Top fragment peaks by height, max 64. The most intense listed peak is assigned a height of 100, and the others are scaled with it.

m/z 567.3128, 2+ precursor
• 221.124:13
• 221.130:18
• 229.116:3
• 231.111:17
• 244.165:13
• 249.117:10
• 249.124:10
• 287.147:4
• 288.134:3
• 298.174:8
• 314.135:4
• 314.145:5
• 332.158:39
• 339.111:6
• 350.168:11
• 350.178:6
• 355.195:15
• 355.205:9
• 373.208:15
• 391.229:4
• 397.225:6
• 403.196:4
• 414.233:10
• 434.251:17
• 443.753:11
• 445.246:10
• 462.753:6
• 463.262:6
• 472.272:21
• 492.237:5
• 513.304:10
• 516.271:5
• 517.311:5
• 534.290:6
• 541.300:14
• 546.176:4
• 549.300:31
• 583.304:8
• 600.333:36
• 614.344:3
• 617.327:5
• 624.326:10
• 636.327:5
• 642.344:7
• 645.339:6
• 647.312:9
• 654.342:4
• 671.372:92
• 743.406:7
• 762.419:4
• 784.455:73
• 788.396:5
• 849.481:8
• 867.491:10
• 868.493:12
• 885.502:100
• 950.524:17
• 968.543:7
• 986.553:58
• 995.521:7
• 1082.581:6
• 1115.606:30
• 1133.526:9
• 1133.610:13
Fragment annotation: 244.165 is y2; 373.208 is y3; 472.272 is y4; 600.333 is y5; 671.372 is y6; 784.455 is y7; 885.502 is y8; 986.553 is y9; 249.124 is b2; 350.168 is b3; 534.290 is b5; 355.195 is y3-H2O; 583.304 is y5-NH3; 654.342 is y6-NH3; 867.491 is y8-H2O; 434.251 is y8-H2O^2; 968.543 is y9-H2O; 231.111 is b2-H2O; 332.158 is b3-H2O; 445.246 is b4-H2O; 743.406 is b7-H2O; 221.130 is a2; 229.116 is VE internal; 414.233 is TIAQ internal
Best hit: FTTIAQVEPK (prob. 0.99)
Calculated monoisotopic mass: 1132.6128 Da; Precursor mass error: -1.6 ppm; Matched intensity: 64%; From protein: Aminotransferase (CCNA_01603, A0A0H3C8I0); Precursor neutral mass: 1132.611 Da

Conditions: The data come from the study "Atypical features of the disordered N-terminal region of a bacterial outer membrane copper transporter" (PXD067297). The sample analysed here came from Caulobacter vibrioides NA1000. The sample: strain: NA1000; medium: PYE. The enzyme used for digestion was trypsin. Instrument of acquisition: timsTOF Pro.